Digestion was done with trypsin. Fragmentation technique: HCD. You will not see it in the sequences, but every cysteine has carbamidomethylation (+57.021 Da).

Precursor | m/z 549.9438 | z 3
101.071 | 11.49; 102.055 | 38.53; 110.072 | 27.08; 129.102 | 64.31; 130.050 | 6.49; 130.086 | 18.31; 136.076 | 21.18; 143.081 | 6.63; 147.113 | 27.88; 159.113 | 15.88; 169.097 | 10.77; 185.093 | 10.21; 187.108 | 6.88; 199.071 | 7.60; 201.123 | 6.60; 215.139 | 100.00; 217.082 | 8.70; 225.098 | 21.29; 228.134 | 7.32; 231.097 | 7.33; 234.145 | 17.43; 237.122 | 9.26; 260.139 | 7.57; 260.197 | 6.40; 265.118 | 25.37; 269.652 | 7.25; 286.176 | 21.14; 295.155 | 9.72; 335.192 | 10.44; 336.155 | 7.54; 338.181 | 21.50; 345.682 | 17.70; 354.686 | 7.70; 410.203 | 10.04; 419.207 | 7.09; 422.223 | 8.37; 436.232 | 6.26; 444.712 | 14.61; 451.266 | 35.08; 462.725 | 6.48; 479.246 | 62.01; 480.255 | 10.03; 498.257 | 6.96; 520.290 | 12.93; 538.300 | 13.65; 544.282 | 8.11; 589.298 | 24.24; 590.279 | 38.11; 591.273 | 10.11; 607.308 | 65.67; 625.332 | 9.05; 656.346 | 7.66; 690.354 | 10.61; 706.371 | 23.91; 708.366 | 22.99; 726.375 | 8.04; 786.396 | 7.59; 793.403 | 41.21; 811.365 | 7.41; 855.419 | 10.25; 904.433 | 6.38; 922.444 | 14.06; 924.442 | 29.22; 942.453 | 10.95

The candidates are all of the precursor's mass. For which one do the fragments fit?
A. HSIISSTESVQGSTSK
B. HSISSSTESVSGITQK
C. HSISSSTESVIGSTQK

Answer: A, HSIISSTESVQGSTSK. Matched fragment ions of the b and y series: 18 for A, 3 for B and 3 for C.

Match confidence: 0.99
Interpreted peaks:
- imm. Q, 101.071
- imm. E, 102.055
- imm. H, 110.072
- y(1)-H2O+, 129.102
- y(1)-NH3+, 130.086
- y(1)+, 147.113
- internal SV-CO, 159.113
- internal SV-H2O, 169.097
- internal SV, 187.108
- internal ES-H2O, 199.071
- internal SI, 201.123
- internal ES, 217.082
- b(2)+, 225.098
- internal VQ, 228.134
- internal TE, 231.097
- y(2)+, 234.145
- b(5)++, 269.652
- y(3)+, 335.192
- b(3)+, 338.181
- b(7)-H2O++, 354.686
- b(8)-H2O++, 419.207
- y(4)+, 422.223
- b(4)+, 451.266
- b(9)-H2O++, 462.725
- y(5)+, 479.246
- b(5)-H2O+, 520.290
- b(5)+, 538.300
- y(6)-H2O+, 589.298
- y(6)-NH3+, 590.279
- y(6)+, 607.308
- b(6)+, 625.332
- y(7)+, 706.371
- b(7)-H2O+, 708.366
- b(7)+, 726.375
- y(8)+, 793.403
- b(8)+, 855.419
- y(9)-H2O+, 904.433
- y(9)+, 922.444
- b(9)-H2O+, 924.442
- b(9)+, 942.453